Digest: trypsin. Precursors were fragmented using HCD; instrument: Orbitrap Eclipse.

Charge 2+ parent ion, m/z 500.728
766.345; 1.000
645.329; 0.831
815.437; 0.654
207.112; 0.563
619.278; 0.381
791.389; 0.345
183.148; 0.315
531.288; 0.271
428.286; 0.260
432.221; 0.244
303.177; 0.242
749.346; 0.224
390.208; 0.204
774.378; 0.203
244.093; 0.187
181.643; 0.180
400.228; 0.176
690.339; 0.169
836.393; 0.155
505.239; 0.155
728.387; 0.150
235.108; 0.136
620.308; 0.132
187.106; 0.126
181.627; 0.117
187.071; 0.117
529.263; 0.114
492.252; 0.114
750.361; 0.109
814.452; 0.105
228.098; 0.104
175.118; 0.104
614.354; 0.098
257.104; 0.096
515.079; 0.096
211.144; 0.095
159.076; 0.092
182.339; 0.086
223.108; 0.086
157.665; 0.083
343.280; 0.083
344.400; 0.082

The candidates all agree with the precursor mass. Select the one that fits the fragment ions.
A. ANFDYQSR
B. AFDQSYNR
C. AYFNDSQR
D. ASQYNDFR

C: AYFNDSQR. b and y ions matched to peaks: 2 for A, 1 for B, 7 for C and 2 for D.

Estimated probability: 0.99
Annotation: y1 at 175.118, y2 at 303.177, y3 at 390.208, y4 at 505.239, y5 at 619.278, y6 at 766.345, b2 at 235.108, a2 at 207.112